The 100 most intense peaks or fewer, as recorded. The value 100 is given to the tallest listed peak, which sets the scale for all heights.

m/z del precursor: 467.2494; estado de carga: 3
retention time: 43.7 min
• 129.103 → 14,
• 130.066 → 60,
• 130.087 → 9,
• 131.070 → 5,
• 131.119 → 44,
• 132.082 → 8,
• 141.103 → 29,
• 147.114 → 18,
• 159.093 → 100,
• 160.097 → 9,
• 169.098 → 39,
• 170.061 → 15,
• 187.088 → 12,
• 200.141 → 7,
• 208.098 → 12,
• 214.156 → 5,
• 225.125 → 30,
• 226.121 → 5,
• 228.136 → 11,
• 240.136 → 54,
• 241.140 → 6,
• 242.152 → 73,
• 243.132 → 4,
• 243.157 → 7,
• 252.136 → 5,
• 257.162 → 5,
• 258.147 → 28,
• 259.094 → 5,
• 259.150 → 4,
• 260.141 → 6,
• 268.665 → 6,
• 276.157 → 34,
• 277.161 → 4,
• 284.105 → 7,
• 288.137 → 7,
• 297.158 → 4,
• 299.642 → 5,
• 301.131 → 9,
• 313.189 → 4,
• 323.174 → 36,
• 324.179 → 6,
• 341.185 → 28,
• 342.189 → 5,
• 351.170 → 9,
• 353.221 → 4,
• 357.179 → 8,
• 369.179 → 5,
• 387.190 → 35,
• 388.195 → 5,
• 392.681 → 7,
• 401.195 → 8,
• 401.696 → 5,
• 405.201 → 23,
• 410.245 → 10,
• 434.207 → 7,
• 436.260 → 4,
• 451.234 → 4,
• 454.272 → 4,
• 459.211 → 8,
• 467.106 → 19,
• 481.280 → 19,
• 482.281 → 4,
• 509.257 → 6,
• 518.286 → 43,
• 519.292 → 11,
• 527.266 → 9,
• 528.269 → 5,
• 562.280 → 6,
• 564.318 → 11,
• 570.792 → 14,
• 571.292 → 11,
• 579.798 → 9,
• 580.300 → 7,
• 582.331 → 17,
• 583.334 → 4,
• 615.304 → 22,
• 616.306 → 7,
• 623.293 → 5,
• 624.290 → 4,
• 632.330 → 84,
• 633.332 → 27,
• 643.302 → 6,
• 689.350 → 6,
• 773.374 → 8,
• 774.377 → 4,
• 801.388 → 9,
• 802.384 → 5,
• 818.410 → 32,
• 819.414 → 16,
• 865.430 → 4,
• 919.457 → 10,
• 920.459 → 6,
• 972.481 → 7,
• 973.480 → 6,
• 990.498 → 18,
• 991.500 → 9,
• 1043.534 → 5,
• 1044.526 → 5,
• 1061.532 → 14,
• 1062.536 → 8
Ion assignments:
y1+ 147.114
y2+ 276.157
y3+ 405.201
y4+ 518.286
y5+ 632.330
y6+ 818.410
y7+ 919.457
y8+ 990.498
y9+ 1061.532
y10++ 579.798
b2+ 242.152
b4+ 410.245
b5+ 481.280
b6+ 582.331
y1-H2O+ 129.103
y1-NH3+ 130.087
y2-H2O+ 258.147
y3-H2O+ 387.190
y5-NH3+ 615.304
y6-NH3+ 801.388
y6-NH3++ 401.195
y8-H2O+ 972.481
y10-H2O++ 570.792
b2-NH3+ 225.125
b6-H2O+ 564.318
b8-NH3+ 865.430
a2+ 214.156
internal PA-CO 141.103
internal PA 169.098
internal NL-CO 200.141
internal QP 226.121
internal NL 228.136
internal PAA 240.136
internal EE 259.094
internal TW-CO 260.141
internal TW 288.137
internal QPA 297.158
internal WN 301.131
internal PAAT 341.185
internal NLE 357.179
internal PAATW 527.266
immonium W 159.093
immonium W 13C 160.097
internal PAA 13C 241.140
b2+ 13C 243.157
y2-H2O+ 13C 259.150
y2+ 13C 277.161
internal PAAT 13C 342.189
y3-H2O+ 13C 388.195
y6-NH3++ 13C 401.696
b5+ 13C 482.281
y4+ 13C 519.292
internal PAATW 13C 528.269
y10-H2O++ 13C 571.292
y10++ 13C 580.300
b6+ 13C 583.334
y5-NH3+ 13C 616.306
y5+ 13C 633.332
y6-NH3+ 13C 802.384
y6+ 13C 819.414
y7+ 13C 920.459
y8-H2O+ 13C 973.480
y8+ 13C 991.500
y9+ 13C 1062.536
Match: LQPAATWNLEEK (confidence 0.99)
Mods: none
Chemical formula: C63H98N16O20
Calculated mass: 1398.7143 Da
Precursor error: +8.6 ppm
Bond coverage: 10 of 11
From protein: F-BAR domain only protein 1 (FCHO1, O14526)
Residues: 803-814
Protein's organism: Homo sapiens
Measured neutral mass: 1398.726 Da

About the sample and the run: The specimen is from Homo sapiens. Protease for the digest: trypsin. Fragmentation = HCD.